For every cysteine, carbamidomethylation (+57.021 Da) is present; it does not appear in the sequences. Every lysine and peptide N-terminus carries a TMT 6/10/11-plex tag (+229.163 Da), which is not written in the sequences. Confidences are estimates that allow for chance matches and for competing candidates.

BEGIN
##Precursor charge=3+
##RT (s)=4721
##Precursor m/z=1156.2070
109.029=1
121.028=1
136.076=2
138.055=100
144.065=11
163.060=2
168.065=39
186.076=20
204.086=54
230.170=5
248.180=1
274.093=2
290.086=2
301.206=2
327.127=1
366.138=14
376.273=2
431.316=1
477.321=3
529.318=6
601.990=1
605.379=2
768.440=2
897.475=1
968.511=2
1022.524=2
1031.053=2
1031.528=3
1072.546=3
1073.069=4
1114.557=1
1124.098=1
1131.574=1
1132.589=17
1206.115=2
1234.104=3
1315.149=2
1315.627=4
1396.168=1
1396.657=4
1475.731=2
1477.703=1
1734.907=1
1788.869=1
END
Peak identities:
376.273 y(1)+
477.321 y(2)+
605.379 y(3)+
768.440 y(4)+
897.475 y(5)+
968.511 y(6)+
1131.574 y(7)+
301.206 b(1)+
529.318 b(3)+
1114.557 y(7)-NH3+
138.055 ox HexNAc fragment
144.065 ox HexNAc fragment
168.065 ox HexNAc-2H2O
186.076 ox HexNAc-H2O
204.086 ox HexNAc
366.138 ox HexHexNAc
1031.053 Y0++
1132.589 Y1++
1234.104 Y2++
1315.149 Y3++
1396.168 Y4++
136.076 Imm-Y
230.170 cleaved tag
Shortlist:
- ALDNSSLYAEYQTK carrying about 1404 Da of N-glycan of unsettled composition, taking the precursor as the M+2 isotope peak [good]

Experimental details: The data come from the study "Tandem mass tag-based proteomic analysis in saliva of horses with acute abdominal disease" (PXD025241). The sample is from Equus caballus. Experimental condition: material: saliva; mixed conditions: acute abdominal disease and healthy horses with pooled internal standard. The proteins had been digested by trypsin. MS/MS acquired on Q Exactive Plus.